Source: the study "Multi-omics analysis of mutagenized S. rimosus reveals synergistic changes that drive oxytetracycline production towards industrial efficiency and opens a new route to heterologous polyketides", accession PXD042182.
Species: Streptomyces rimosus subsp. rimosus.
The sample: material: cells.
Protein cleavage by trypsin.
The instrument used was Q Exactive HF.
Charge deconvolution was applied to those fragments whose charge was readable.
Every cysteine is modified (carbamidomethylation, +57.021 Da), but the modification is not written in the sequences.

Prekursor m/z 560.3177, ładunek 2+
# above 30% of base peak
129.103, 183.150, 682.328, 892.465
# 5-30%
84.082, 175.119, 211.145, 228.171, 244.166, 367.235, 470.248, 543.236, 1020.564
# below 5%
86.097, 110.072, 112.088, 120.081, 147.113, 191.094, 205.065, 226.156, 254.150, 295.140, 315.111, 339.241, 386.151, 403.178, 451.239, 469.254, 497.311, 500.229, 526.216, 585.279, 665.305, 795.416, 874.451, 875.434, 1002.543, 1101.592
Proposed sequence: VKPIPDTGHR (confident, 99%)
Modified residues: none | Error: +1.1 ppm | From protein: Probable M18 family aminopeptidase 2 (apeB, A0ABY3Z2E8) | Position in protein: 94-103 | Organism: Streptomyces rimosus
Peak labels: 84.082 [K-NH3 immonium], 86.097 [L/I immonium], 110.072 [H immonium], 112.088 [R-NH3 immonium], 175.119 [y1], 211.145 [b2-NH3], 226.156 [internal KP], 228.171 [b2], 339.241 [internal KPI], 470.248 [y4], 585.279 [y5], 665.305 [y6-NH3], 682.328 [y6], 795.416 [y7], 874.451 [y8-H2O], 875.434 [y8-NH3], 892.465 [y8], 1002.543 [y9-H2O], 1020.564 [y9]